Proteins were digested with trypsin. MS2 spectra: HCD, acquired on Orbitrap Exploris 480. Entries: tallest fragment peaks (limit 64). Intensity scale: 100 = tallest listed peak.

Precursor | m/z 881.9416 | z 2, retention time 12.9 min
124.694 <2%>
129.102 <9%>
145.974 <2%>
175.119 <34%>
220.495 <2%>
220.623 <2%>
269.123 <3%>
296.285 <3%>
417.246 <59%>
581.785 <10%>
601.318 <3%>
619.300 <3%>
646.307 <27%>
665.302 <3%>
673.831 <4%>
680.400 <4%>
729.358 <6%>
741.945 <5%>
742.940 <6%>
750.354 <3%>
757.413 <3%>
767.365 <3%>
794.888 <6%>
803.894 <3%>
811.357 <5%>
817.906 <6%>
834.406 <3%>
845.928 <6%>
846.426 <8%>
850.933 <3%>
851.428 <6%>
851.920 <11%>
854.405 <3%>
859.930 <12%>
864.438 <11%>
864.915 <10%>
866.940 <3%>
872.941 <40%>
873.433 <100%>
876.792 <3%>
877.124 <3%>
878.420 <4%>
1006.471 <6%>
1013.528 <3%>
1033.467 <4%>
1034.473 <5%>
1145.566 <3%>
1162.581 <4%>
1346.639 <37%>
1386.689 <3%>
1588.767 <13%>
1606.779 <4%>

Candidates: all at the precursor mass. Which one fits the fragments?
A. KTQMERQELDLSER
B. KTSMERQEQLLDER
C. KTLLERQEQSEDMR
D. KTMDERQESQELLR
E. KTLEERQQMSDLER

It is E, KTLEERQQMSDLER. The b and y ion matches total 6 for A, 5 for B, 6 for C, 5 for D and 18 for E.

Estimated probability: 0.99
Peak annotations: {"y1": 175.119, "y3": 417.246, "y9++": 581.785, "b5": 601.318, "y5": 619.300, "y10++": 646.307, "b11-NH3++": 665.302, "b11++": 673.831, "y6": 750.354, "b6": 757.413, "y12++": 767.365, "b13++": 794.888, "y13++": 817.906, "p-H2O++": 872.941, "p-NH3++": 873.433, "y7": 878.420, "y8": 1006.471, "b8": 1013.528, "y9": 1162.581, "b11": 1346.639, "b13": 1588.767}